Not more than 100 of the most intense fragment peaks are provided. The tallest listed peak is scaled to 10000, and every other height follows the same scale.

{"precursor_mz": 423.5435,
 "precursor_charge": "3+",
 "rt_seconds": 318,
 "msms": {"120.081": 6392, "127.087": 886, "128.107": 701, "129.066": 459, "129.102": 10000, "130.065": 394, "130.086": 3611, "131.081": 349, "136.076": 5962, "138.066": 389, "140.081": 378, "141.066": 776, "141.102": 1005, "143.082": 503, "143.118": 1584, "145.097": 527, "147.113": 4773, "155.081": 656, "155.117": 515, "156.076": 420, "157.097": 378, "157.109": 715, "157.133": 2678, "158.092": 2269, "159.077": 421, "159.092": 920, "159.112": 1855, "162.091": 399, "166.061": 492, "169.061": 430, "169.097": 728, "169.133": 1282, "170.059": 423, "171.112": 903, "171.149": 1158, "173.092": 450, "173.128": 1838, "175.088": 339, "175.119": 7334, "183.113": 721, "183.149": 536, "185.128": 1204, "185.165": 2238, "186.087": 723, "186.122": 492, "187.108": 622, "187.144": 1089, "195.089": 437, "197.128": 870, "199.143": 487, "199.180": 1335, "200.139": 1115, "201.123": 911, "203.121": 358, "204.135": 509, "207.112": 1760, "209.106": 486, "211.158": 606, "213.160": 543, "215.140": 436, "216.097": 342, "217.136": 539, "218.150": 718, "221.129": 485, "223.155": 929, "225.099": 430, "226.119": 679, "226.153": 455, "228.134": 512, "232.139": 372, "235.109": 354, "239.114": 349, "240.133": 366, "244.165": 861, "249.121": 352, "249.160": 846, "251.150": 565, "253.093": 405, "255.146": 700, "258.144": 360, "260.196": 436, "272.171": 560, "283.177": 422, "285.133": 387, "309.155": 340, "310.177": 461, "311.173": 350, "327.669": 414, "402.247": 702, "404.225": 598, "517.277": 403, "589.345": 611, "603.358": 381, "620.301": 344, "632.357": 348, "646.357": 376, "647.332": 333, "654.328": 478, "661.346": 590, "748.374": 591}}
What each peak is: 175.119 = y1, 158.092 = a2, 186.087 = b2, 157.109 = y1-H2O, 402.247 = y3, 654.328 = y5, 169.061 = b2-NH3, 327.669 = y5++, 517.277 = y4
Leading candidate: NANIAMHDQVR - 90%
PTMs: none
Formula: C51H85N19O17S
Monoisotopic mass: 1267.6092 Da
Share of listed intensity explained: 13%
Source protein: Small ribosomal subunit protein uS8 (rpsH, R4Z6S3)
Precursor neutral mass: 1267.609 Da

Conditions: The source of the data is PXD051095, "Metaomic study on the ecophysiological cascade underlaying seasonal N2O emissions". Sample details: organism: wastewater treatment plant microbial community; extract: total protein, tryptic peptides. Enzymatic digestion was performed using trypsin. How were the spectra acquired? On Q Exactive Plus, using HCD.